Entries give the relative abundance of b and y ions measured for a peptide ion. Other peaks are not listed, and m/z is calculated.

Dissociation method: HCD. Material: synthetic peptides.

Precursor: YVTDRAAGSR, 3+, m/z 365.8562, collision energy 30
175.119(50) (y1);
263.139(20) (b2);
309.178(250) (y6++);
319.172(40) (y3);
366.691(70) (y7++);
390.210(50) (y4);
417.215(1000) (y8++);
417.709(320) (b8++);
461.247(80) (y5);
466.749(510) (y9++)

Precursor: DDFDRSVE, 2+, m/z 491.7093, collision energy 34
148.060(1000) (y1);
231.061(300) (b2);
247.129(50) (y2);
368.648(10) (b6++);
376.682(30) (y6++);
378.130(10) (b3);
490.262(140) (y4);
605.289(400) (y5);
649.258(70) (b5);
736.290(160) (b6);
752.357(420) (y6);
835.358(90) (b7);
867.384(20) (y7)

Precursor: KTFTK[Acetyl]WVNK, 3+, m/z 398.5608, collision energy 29
147.113(530) (y1);
230.150(100) (b2);
261.156(1000) (y2);
273.655(20) (y4++);
324.689(20) (b5++);
358.708(30) (y5++);
360.224(550) (y3);
377.218(110) (b3);
409.232(20) (y6++);
478.266(130) (b4);
546.303(780) (y4);
648.372(250) (b5);
716.409(120) (y5);
834.451(30) (b6)

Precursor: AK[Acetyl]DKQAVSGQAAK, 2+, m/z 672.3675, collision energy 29
147.113(530) (y1);
218.150(600) (y2);
242.150(1000) (b2);
289.187(420) (y3);
357.177(620) (b3);
474.267(280) (y5);
485.272(80) (b4);
494.283(240) (y10++);
528.278(290) (b10++);
551.796(320) (y11++);
561.299(880) (y6);
563.796(280) (b11++);
613.330(350) (b5);
636.849(350) (y12++);
660.367(610) (y7);
684.367(440) (b6);
731.405(920) (y8);
783.436(670) (b7);
859.463(930) (y9);
927.489(100) (b9);
987.558(280) (y10);
1055.548(90) (b10);
1102.585(770) (y11);
1126.585(230) (b11);
1197.622(250) (b12)

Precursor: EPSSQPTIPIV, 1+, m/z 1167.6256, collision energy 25
328.223(190) (y3);
441.307(40) (y4);
529.225(190) (b5);
626.278(20) (b6);
639.408(380) (y6);
727.326(90) (b7);
767.466(20) (y7);
840.410(1000) (b8);
937.463(10) (b9);
1050.547(80) (b10)

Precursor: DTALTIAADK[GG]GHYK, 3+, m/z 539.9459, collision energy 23
147.113(10) (y1);
217.082(220) (b2);
288.119(100) (b3);
310.176(20) (y2);
373.701(20) (y5++);
401.203(40) (b4);
466.733(20) (y7++);
502.251(120) (b5);
504.257(20) (y4);
558.793(140) (y9++);
609.317(500) (y10++);
665.859(530) (y11++);
701.378(1000) (y12++);
746.394(30) (y5);
751.902(10) (y13++);
861.421(20) (y6);
932.458(40) (y7);
1003.496(60) (y8);
1116.580(10) (y9)

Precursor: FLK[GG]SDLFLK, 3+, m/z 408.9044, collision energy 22
147.113(280) (y1);
204.136(130) (y3++);
252.152(170) (b3++);
260.197(270) (y2);
260.678(130) (y4++);
261.160(290) (b2);
353.182(120) (b5++);
407.265(1000) (y3);
409.724(40) (b6++);
482.777(660) (y7++);
503.298(70) (b3);
520.349(370) (y4);
539.319(280) (y8++);
590.330(30) (b4);
635.376(160) (y5);
705.357(430) (b5);
722.408(230) (y6);
818.441(150) (b6);
965.509(40) (b7)

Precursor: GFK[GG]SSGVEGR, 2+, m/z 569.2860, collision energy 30
175.119(30) (y1);
205.097(40) (b2);
232.140(110) (y2);
361.183(90) (y3);
447.235(470) (b3);
460.251(30) (y4);
467.241(610) (y8++);
517.273(160) (y5);
534.267(80) (b4);
540.775(130) (y9++);
604.305(350) (y6);
621.299(20) (b5);
691.337(1000) (y7);
933.475(180) (y8)

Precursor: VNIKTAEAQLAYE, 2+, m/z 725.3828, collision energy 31
148.060(250) (y1);
214.119(270) (b2);
311.124(1000) (y2);
327.203(60) (b3);
382.161(60) (y3);
414.235(110) (b8++);
455.298(30) (b4);
478.264(670) (b9++);
495.245(60) (y4);
534.806(300) (b10++);
556.345(40) (b5);
570.325(40) (b11++);
627.382(60) (b6);
756.425(130) (b7);
827.462(160) (b8);
955.521(710) (b9);
1068.605(130) (b10);
1139.642(270) (b11)

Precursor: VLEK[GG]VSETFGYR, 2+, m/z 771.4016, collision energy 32
175.119(90) (y1);
213.160(200) (b2);
338.182(30) (y2);
395.204(80) (y3);
542.272(100) (y4);
584.340(110) (b4);
600.804(110) (y9++);
643.320(170) (y5);
665.325(50) (y10++);
683.409(60) (b5);
721.867(50) (y11++);
772.362(150) (y6);
859.394(1000) (y7);
958.463(830) (y8);
1200.601(250) (y9);
1329.643(290) (y10)

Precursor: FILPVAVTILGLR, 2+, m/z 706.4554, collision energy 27
175.119(10) (y1);
261.160(680) (b2);
345.224(50) (y3);
374.244(110) (b3);
458.309(50) (y4);
471.297(10) (b4);
519.837(670) (y10++);
571.393(40) (y5);
576.379(330) (y11++);
641.402(10) (b6);
672.440(160) (y6);
771.509(140) (y7);
842.546(270) (y8);
941.614(90) (y9);
1038.667(1000) (y10);
1151.751(150) (y11)

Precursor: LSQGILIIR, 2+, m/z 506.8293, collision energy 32
175.119(160) (y1);
201.123(170) (b2);
257.689(10) (y4++);
288.203(210) (y2);
386.203(80) (b4);
401.287(250) (y3);
406.771(30) (y7++);
499.287(20) (b5);
514.371(510) (y4);
612.372(10) (b6);
627.455(180) (y5);
684.477(1000) (y6);
812.535(450) (y7);
899.567(410) (y8)

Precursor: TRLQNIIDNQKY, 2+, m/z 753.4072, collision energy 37
182.081(50) (y1);
258.156(130) (b2);
310.176(200) (y2);
371.240(60) (b3);
499.299(130) (b4);
552.278(40) (y4);
613.342(590) (b5);
726.426(520) (b6);
839.510(260) (b7);
954.537(1000) (b8);
1068.580(420) (b9);
1196.638(170) (b10)

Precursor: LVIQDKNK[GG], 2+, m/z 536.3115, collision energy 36
213.160(740) (b2);
261.156(220) (y1);
503.294(350) (y3);
618.321(660) (y4);
746.379(540) (y5);
859.463(1000) (y6);
958.532(140) (y7)